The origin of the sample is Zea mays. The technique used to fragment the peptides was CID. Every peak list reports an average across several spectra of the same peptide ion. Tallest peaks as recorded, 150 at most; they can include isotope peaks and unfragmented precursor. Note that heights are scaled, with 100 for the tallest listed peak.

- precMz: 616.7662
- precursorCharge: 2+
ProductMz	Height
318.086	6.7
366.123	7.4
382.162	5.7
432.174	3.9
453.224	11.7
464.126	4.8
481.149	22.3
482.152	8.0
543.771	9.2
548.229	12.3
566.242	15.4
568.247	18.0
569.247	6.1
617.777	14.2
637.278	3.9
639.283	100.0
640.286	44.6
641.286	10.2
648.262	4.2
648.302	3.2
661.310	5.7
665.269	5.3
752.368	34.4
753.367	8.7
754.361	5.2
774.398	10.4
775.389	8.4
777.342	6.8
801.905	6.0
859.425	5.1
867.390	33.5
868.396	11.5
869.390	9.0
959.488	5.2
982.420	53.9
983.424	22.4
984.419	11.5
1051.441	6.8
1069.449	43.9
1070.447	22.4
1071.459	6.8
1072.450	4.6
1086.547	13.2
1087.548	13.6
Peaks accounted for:
  318.086 internal SDD
  366.123 b3
  453.224 y3
  481.149 b4
  482.152 b4 isotope
  568.247 y4
  569.247 y4 isotope
  637.278 a6
  639.283 y5
  640.286 y5 isotope
  641.286 y5 2nd isotope
  665.269 b6
  752.368 y6
  753.367 y6 isotope
  754.361 y6 2nd isotope
  867.390 y7
  868.396 y7 isotope
  869.390 y7 2nd isotope
  982.420 y8
  983.424 y8 isotope
  984.419 y8 2nd isotope
  1051.441 y9-H2O
  1069.449 y9
  1070.447 y9 isotope
  1071.459 y9 2nd isotope
  1072.450 y9 3rd isotope
Putative peptide: YSDDIADFMR, secure
Molecular formula: C53H77N13O19S | Calculated mass: 1231.5179 Da | Bond coverage: 7 of 9 | Residues the ladder does not order: F8-R10